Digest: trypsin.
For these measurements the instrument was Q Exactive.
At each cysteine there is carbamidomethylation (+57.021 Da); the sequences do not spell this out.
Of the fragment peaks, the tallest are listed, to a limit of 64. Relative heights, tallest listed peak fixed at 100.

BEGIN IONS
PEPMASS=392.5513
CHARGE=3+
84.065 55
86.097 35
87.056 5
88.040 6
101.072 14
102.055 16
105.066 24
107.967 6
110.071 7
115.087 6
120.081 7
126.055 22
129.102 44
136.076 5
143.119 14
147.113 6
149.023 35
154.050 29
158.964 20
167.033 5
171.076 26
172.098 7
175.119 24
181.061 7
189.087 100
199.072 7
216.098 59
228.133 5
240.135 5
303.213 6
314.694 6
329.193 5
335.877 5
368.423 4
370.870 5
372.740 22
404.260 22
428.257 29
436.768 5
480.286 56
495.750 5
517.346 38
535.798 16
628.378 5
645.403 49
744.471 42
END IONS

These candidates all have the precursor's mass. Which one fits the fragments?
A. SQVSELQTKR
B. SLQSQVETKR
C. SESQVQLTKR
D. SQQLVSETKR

Answer: C
Looking at matched b and y ions, we get 5 for A, 3 for B, 9 for C and 4 for D.

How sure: secure
Peak labels:
mz,ion
86.097,imm(L/I)
101.072,imm(Q)
102.055,imm(E)
175.119,y(1)
189.087,a(2)
199.072,b(2)-H2O
216.098,int SQ
228.133,int QV
303.213,y(2)
314.694,y(5)-NH3(2+)
372.740,y(6)(2+)
404.260,y(3)
428.257,y(7)-NH3(2+)
436.768,y(7)(2+)
480.286,y(8)(2+)
517.346,y(4)
535.798,y(9)-H2O(2+)
628.378,y(5)-NH3
645.403,y(5)
744.471,y(6)